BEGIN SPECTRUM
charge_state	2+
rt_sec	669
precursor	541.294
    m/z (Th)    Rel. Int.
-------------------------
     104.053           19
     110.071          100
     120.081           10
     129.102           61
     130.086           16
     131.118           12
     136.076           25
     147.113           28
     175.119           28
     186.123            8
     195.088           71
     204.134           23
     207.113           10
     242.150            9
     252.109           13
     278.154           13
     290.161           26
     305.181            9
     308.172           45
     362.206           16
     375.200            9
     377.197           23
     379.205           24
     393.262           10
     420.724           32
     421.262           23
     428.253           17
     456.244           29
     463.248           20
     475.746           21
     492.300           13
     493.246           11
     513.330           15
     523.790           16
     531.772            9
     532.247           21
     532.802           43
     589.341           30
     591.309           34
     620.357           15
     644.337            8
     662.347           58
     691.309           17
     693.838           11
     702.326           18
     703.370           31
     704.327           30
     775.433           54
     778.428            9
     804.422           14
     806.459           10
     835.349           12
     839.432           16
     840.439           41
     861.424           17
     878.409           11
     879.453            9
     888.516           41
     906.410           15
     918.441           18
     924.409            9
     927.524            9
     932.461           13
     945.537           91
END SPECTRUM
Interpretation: IQHNPTIMK
Certainty: very likely
Mods: none
Theoretical neutral mass: 1080.5750 Da
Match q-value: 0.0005
Organism: Cellulophaga lytica
Measured neutral mass: 1080.573 Da
Specificity: one end was not made by the enzyme
Residues whose order the peaks leave open: I1-Q2, P5-I7
Ions assigned: 110.071 imm H, 129.102 y1-H2O, 840.439 y7, 420.724 y7++, 703.370 y6, 589.341 y5, 147.113 y1, 379.205 b3, 475.746 y8-H2O++, 104.053 imm M, 918.441 b8-NH3, 130.086 y1-NH3, 804.422 b7, 278.154 y2, 493.246 b4, 242.150 b2

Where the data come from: Organisms in this study: Cellulophaga lytica and Pseudosulfitobacter pseudonitzschiae. Conditions of this sample: material: cells from agar colonies; medium: RMAR agar (1.2% agar). The peptides result from digestion with trypsin. Spectra from Orbitrap Exploris 480, fragmentation method HCD.